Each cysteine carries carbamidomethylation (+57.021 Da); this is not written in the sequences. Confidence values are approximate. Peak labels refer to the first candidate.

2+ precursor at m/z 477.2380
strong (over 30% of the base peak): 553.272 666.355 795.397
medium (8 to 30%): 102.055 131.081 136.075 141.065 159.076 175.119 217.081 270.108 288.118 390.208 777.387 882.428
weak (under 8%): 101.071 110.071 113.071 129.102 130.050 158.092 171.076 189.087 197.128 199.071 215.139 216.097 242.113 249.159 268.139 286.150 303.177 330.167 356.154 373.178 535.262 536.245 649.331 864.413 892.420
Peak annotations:
mz,ion
175.119,y1
303.177,y2
390.208,y3
553.272,y4
666.355,y5
795.397,y6
882.428,y7
159.076,b2
288.118,b3
158.092,y1-NH3
286.150,y2-NH3
373.178,y3-NH3
535.262,y4-H2O
536.245,y4-NH3
649.331,y5-NH3
777.387,y6-H2O
864.413,y7-H2O
141.065,b2-H2O
270.108,b3-H2O
131.081,a2
189.087,internal-SE-CO
199.071,internal-SE-H2O
216.097,internal-SQ
217.081,internal-SE
330.167,internal-SEI
101.071,Imm-Q
102.055,Imm-E
136.075,Imm-Y
Ranked matches:
1. ASEIYSQR (0.99)
Modified residues: none; Chemical formula: C40H64N12O15; Calculated mass: 952.4614 Da; Precursor mass error: +0.0 ppm; Matched intensity: 92%; Species: Mus musculus; Neutral mass: 952.461 Da

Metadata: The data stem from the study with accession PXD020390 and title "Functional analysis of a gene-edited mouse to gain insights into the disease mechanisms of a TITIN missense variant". The sample derives from Mus musculus. Recorded for this sample: material: heart. Enzymatic digestion was performed using trypsin. Spectra from Q Exactive.